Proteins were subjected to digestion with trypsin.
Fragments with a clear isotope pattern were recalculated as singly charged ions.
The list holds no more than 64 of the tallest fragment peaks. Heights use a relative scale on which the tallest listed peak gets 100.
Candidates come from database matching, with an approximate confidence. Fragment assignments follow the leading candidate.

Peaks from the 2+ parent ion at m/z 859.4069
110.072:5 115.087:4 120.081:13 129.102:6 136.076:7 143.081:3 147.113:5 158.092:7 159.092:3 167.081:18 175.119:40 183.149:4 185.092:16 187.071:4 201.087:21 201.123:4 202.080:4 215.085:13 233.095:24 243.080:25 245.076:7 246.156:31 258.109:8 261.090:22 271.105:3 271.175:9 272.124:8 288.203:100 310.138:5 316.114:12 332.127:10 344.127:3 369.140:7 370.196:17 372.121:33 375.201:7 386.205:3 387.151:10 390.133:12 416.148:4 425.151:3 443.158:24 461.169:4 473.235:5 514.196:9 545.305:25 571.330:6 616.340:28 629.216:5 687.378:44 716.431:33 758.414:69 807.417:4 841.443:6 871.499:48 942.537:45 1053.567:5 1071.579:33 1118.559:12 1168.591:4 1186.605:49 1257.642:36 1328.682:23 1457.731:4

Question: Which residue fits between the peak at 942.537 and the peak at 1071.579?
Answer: The match is glutamate (E): gap 129.042, residue mass 129.043.

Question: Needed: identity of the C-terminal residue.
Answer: Arginine (R)

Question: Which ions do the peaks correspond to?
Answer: y1 +R = 175.119 | y2 +A = 246.156 | y3 +E = 375.201 | y5 +GL = 545.305 | y6 +A = 616.340 | y7 +A = 687.378 | y8 +A = 758.414 | y9 +L = 871.499 | y10 +A = 942.537 | y11 +E = 1071.579 | y12 +D = 1186.605 | y13 +A = 1257.642 | y14 +A = 1328.682 | y15 +E = 1457.731 | b2 +EM = 261.090 | b3 +E = 390.133 | b4 +A = 461.169 | y1-NH3 = 158.092 | y11-H2O = 1053.567 | y12-H2O = 1168.591 | b2-H2O = 243.080 | b3-H2O = 372.121 | b4-H2O = 443.158 | b5-H2O = 514.196 | a2 = 233.095 | int. AA-CO = 115.087 | int. AA = 143.081 | int. AD = 187.071 | int. EA = 201.087 | int. DE = 245.076 | int. AAD = 258.109 | int. EAA = 272.124 | int. ADE = 316.114 | int. MEA = 332.127 | int. EAAD = 387.151

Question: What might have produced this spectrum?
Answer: EMEAADEALAAAGLEAR 0.99

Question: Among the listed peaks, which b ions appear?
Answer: b2, b3 and b4.

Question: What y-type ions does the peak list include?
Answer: y1, y2, y3, y5, y6, y7, y8, y9, y10, y11, y12, y13, y14 and y15.

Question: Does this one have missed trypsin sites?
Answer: No site was missed.

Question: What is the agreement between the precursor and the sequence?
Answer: The error is +0.2 ppm relative to the theoretical m/z of 859.4067.